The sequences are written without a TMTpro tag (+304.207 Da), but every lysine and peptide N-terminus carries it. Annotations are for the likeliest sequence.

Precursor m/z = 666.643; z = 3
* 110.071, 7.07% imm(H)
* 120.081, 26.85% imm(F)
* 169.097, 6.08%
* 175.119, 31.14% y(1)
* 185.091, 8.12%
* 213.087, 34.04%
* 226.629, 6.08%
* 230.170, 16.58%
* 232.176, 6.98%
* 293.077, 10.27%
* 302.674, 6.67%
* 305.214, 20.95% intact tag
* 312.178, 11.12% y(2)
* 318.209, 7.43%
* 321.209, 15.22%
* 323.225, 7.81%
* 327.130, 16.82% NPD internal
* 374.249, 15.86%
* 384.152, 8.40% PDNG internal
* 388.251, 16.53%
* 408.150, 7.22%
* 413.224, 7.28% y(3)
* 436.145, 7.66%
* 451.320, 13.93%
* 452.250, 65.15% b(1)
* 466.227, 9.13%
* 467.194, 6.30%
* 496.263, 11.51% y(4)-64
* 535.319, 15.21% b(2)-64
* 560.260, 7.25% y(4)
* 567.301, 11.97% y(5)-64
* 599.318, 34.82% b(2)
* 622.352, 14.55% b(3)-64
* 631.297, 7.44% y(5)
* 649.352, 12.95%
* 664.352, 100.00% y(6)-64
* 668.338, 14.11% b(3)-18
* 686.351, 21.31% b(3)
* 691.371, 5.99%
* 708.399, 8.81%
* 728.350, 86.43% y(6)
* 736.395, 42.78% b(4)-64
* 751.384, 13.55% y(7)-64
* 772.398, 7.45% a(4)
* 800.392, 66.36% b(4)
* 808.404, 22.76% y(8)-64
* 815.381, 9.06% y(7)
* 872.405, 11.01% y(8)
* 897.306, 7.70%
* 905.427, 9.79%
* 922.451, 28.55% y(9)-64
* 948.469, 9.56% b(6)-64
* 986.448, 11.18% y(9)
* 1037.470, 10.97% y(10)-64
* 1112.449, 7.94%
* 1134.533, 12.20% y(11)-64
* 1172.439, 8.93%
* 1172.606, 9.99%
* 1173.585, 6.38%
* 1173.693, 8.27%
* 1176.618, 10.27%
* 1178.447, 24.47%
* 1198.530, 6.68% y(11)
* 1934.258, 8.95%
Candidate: M[+15.9949]FSNPDNGSPAM[+15.9949]THR - 0.99
Formula: C76[13C]7H129N23[15N]2O28S2 | Theoretical neutral mass: 1996.9056 Da | Intensity explained: 70% | Cleavages seen: 13 of 14 | Protein: Electrogenic sodium bicarbonate cotransporter 1 (Slc4a4, O88343)

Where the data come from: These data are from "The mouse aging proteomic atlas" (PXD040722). Organism of origin: Mus musculus. The sample was digested using trypsin. Mass spectrometer: Orbitrap Fusion Lumos.